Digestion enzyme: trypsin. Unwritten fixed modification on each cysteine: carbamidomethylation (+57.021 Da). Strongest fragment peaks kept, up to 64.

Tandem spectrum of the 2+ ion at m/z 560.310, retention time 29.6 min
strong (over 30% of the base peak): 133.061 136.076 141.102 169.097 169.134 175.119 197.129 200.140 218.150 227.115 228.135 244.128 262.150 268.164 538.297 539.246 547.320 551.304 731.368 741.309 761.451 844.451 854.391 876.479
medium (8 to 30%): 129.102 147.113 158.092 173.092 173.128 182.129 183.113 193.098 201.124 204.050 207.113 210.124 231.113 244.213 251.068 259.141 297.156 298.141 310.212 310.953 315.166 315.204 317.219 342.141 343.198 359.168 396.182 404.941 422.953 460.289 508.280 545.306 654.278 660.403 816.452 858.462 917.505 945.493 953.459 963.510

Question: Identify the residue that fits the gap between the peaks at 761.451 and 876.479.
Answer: A difference of 115.028 is observed; it matches aspartate (D), residue mass 115.027.

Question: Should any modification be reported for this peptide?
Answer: No, nothing to report.

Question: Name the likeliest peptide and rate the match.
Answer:
#1 SRDTISALTR - 99%

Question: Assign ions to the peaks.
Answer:
175.119 → y1
460.289 → y4
547.320 → y5
660.403 → y6
761.451 → y7
876.479 → y8
359.168 → b3
731.368 → b7
844.451 → b8
945.493 → b9
158.092 → y1-NH3
259.141 → y2-NH3
858.462 → y8-H2O
508.280 → y9-NH3++
227.115 → b2-NH3
342.141 → b3-NH3
816.452 → a8
917.505 → a9
551.304 → p-H2O++

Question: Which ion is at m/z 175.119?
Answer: You are looking at y1 at m/z 175.119, which corresponds to the last residue (R), charge 1+.

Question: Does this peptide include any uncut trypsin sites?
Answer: The chain stayed uncut after R2, which makes 1.

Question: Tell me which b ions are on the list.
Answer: b3, b7, b8 and b9.